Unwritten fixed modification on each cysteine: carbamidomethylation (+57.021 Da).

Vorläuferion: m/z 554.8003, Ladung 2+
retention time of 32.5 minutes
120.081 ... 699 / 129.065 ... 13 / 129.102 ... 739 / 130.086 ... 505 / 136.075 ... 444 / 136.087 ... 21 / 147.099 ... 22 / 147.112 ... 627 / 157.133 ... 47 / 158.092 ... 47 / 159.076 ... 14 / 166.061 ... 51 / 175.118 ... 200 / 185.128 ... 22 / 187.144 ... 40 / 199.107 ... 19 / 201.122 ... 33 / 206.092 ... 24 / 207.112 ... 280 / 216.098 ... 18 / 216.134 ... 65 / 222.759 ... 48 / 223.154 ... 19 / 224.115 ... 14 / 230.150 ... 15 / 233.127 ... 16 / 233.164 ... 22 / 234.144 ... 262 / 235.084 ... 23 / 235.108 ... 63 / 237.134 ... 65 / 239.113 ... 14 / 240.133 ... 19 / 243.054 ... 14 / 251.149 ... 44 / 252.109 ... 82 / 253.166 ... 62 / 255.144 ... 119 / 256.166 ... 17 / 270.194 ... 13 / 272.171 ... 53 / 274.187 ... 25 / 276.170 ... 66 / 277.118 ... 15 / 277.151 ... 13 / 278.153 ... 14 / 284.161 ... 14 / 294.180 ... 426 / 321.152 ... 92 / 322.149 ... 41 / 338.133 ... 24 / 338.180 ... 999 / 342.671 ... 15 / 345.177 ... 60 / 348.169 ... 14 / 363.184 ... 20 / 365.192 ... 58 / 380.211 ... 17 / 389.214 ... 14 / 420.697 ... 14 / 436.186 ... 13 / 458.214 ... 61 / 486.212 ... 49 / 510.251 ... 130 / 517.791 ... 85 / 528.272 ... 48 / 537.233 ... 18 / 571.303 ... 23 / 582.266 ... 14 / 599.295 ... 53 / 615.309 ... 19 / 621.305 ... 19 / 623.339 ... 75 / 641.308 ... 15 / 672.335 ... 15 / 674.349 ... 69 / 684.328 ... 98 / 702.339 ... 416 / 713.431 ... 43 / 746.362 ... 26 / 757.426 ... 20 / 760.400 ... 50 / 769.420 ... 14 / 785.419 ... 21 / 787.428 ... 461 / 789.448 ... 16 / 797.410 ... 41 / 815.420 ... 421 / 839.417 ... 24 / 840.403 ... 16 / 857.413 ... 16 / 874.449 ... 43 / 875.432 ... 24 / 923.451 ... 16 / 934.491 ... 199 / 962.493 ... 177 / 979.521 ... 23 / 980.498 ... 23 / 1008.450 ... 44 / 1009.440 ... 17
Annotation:
- 147.112: y1 +K
- 294.180: y2 +F
- 839.417: y7
- 270.194: b2 +LR
- 528.272: b4 +EE
- 615.309: b5 +S
- 702.339: b6 +S
- 815.420: b7 +I
- 962.493: b8 +F
- 129.102: y1-H2O
- 130.086: y1-NH3
- 276.170: y2-H2O
- 277.151: y2-NH3
- 253.166: b2-NH3
- 684.328: b6-H2O
- 342.671: b6-H2O++
- 797.410: b7-H2O
- 674.349: a6
- 787.428: a7
- 934.491: a8
- 120.081: immonium F
Leading candidate: LREESSIFK (very high, 99%)
Modified residues: none | Theoretical neutral mass: 1107.5924 Da | Precursor error: -5.7 ppm | Matched intensity: 52% | Backbone bonds with an ion: 6 of 8 | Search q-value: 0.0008 | Residues the ladder does not order: L1-R2

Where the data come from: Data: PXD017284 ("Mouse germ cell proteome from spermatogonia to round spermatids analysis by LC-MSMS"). The sample material stems from Mus musculus. Conditions of this sample: material: male germ cells; fraction: fraction 2. Cleavage enzyme: trypsin. MS/MS on Q Exactive HF, fragmentation by HCD.